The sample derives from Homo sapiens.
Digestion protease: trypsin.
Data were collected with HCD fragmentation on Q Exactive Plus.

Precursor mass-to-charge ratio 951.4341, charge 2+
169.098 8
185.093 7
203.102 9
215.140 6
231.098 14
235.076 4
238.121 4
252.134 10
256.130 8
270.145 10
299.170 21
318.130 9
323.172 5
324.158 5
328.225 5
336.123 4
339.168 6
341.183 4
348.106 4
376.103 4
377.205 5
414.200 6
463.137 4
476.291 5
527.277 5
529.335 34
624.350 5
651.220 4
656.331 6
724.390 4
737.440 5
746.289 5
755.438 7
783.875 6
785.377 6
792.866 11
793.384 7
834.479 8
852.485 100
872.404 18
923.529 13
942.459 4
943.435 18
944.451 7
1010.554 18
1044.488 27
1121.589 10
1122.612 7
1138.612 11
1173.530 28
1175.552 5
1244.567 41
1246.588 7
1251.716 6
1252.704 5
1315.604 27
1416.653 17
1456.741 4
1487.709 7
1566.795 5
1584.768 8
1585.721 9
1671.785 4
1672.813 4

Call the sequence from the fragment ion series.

Converting the precursor at m/z 951.4341 (2+) to neutral mass gives 1900.854 Da.

y ions: C-terminus first, starting mass water plus a proton (19.018):
y? 299.170: +280.152 = a gap (residues unknown)
y? 414.200: +115.030 = D
y? 527.277: +113.077 = L/I
y? 656.331: +129.054 = E
y? 785.377: +129.046 = E
y? 872.404: +87.027 = S
y? 943.435: +71.031 = A
y? 1044.488: +101.053 = T
y? 1173.530: +129.042 = E
y? 1244.567: +71.037 = A
y? 1315.604: +71.037 = A
y? 1416.653: +101.049 = T
y? 1487.709: +71.056 = A
y? 1584.768: +97.059 = P
y? 1671.785: +87.017 = S
Interval from the last y ion to the full peptide (MH+): 230.08 = a gap that may be E + T (this step gives no order)

b ladder, starting at 1.007 for a proton, read from the N-terminus:
b2 231.098: +230.091 = a gap that may be E + T, or M + V (this step gives no order)
b3 318.130: +87.032 = S

Reading, N- to C-terminus: <gap 230.091>SPATAAETASEELD<gap 280.152> (unresolved stretches are given as masses). Leu and Ile weigh the same, so both are written L.

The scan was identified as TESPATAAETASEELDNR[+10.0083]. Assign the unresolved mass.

Gap 230.091 -> TE (230.090)
Gap 280.152 -> NR[+10.0083] (280.152)
The whole peptide comes to 1900.853 Da, against 1900.854 measured.

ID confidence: confident, 99%
Fragment annotation: 1244.57 is y11 | 1173.53 is y10 | 1315.60 is y12 | 1044.49 is y9 | 299.17 is y2 | 943.44 is y8 | 872.40 is y7 | 1416.65 is y13 | 231.10 is b2 | 792.87 is y15^2 | 252.13 is internal PAT-18 | 270.15 is internal PAT | 203.10 is a2 | 318.13 is b3 | 169.10 is internal PA | 256.13 is internal SPA | 1584.77 is y15 | 185.09 is internal SP | 1487.71 is y14 | 414.20 is y3 | 783.88 is y15-18^2 | 656.33 is y5 | 785.38 is y6 | 527.28 is y4 | 238.12 is internal SPA-18 | 341.18 is internal PATA | 1671.79 is y16